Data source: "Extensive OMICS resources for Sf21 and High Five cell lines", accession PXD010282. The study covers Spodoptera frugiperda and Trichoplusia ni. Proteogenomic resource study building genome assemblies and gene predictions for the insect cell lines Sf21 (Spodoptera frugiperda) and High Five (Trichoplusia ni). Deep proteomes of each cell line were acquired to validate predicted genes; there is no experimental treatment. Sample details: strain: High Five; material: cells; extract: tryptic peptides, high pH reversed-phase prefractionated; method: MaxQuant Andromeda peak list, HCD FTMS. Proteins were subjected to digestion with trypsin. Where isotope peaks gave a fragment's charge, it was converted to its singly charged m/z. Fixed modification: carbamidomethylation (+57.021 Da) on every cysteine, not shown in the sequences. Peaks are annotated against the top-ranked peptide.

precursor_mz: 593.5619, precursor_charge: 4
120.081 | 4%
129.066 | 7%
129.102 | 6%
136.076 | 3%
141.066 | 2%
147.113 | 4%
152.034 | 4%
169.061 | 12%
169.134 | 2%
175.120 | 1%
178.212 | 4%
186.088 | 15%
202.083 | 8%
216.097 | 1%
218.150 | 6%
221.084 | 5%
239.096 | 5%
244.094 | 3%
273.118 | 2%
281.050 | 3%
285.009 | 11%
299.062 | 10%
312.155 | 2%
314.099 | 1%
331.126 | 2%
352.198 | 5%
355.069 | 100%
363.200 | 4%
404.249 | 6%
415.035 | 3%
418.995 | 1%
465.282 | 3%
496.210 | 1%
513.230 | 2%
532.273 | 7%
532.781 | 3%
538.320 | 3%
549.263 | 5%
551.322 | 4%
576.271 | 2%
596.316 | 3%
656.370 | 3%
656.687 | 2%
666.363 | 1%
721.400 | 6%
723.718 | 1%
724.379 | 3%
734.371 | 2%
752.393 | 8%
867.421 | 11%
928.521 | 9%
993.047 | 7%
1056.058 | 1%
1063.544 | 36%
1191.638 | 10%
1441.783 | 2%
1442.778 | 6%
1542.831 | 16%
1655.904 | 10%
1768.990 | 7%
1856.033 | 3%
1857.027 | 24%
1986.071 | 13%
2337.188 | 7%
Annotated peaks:
| m/z | ion |
|---|---|
| 147.113 | y1 +K |
| 218.150 | y2 +A |
| 404.249 | y4 +SV |
| 551.322 | y5 +F |
| 752.393 | y7 +SN |
| 867.421 | y8 +D |
| 1063.544 | y10 +PV |
| 532.273 | y10++ |
| 1191.638 | y11 +K |
| 596.316 | y11++ |
| 1441.783 | y13 +HL |
| 721.400 | y13++ |
| 1542.831 | y14 +T |
| 1655.904 | y15 +L |
| 1768.990 | y16 +L |
| 1856.033 | y17 +S |
| 928.521 | y17++ |
| 993.047 | y18++ +E |
| 186.088 | b2 +GQ |
| 273.118 | b3 +S |
| 129.102 | y1-H2O |
| 169.061 | b2-NH3 |
| 202.083 | internal-SN |
| 216.097 | internal-QS |
| 244.094 | internal-NE |
| 312.155 | internal-PVD |
| 331.126 | internal-SNE |
| 352.198 | internal-LTH |
| 465.282 | internal-LLTH |
| 513.230 | internal-PVDSN |
| 120.081 | imm(F) |
ID: GQSNESLLTHLKPVDSNFSVAK
Assignment confidence: 99%
PTMs: none | Theoretical neutral mass: 2370.2179 Da | Matched intensity: 47% | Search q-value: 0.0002 | Residues the ladder does not order: G1-Q2, H10-L11, P13-V14, S16-N17, S19-V20